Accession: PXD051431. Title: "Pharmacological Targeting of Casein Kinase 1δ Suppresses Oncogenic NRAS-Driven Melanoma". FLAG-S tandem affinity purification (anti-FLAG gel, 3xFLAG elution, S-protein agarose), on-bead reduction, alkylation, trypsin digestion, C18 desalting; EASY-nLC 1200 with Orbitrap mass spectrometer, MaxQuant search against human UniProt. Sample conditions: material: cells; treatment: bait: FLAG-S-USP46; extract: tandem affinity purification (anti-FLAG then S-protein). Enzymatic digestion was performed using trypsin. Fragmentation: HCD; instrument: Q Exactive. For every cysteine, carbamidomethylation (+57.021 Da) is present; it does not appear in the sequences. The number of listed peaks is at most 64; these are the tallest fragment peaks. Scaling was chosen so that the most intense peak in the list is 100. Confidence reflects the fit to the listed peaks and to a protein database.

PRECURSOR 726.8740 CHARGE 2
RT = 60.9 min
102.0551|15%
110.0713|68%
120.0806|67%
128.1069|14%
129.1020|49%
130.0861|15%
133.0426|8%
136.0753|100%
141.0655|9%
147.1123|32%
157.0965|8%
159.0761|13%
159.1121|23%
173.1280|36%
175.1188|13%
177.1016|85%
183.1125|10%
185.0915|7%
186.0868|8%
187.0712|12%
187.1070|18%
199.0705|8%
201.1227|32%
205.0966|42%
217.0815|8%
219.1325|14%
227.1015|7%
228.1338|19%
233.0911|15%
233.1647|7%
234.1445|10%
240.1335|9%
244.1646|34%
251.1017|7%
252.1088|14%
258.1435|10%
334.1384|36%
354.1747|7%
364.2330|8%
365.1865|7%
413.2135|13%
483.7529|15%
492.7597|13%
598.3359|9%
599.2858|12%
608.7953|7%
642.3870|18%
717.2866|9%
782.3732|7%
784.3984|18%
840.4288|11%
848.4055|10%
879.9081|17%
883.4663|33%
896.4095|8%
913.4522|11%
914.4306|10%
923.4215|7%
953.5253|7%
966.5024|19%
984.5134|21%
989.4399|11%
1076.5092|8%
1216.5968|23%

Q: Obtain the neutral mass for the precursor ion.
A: The calculation (m/z − 1.00728) × 2 returns 1451.733 Da.

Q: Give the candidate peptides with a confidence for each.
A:
* LLHYAGEVTYSVT: very high

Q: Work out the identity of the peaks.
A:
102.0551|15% y1-H2O
110.0713|68% immonium H
120.0806|67% unassigned
128.1069|14% unassigned
129.1020|49% unassigned
130.0861|15% unassigned
133.0426|8% unassigned
136.0753|100% immonium Y
141.0655|9% unassigned
147.1123|32% unassigned
157.0965|8% unassigned
159.0761|13% unassigned
159.1121|23% unassigned
173.1280|36% unassigned
175.1188|13% unassigned
177.1016|85% unassigned
183.1125|10% unassigned
185.0915|7% unassigned
186.0868|8% unassigned
187.0712|12% unassigned
187.1070|18% unassigned
199.0705|8% unassigned
201.1227|32% y2-H2O
205.0966|42% unassigned
217.0815|8% unassigned
219.1325|14% y2
227.1015|7% unassigned
228.1338|19% unassigned
233.0911|15% unassigned
233.1647|7% unassigned
234.1445|10% unassigned
240.1335|9% unassigned
244.1646|34% unassigned
251.1017|7% unassigned
252.1088|14% unassigned
258.1435|10% unassigned
334.1384|36% unassigned
354.1747|7% unassigned
364.2330|8% b3
365.1865|7% unassigned
413.2135|13% unassigned
483.7529|15% b9-H2O(2+)
492.7597|13% b9(2+)
598.3359|9% b5
599.2858|12% unassigned
608.7953|7% unassigned
642.3870|18% unassigned
717.2866|9% unassigned
782.3732|7% unassigned
784.3984|18% b7
840.4288|11% unassigned
848.4055|10% unassigned
879.9081|17% unassigned
883.4663|33% b8
896.4095|8% unassigned
913.4522|11% unassigned
914.4306|10% unassigned
923.4215|7% unassigned
953.5253|7% unassigned
966.5024|19% b9-H2O
984.5134|21% b9
989.4399|11% unassigned
1076.5092|8% unassigned
1216.5968|23% b11-H2O

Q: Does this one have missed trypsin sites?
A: It has none.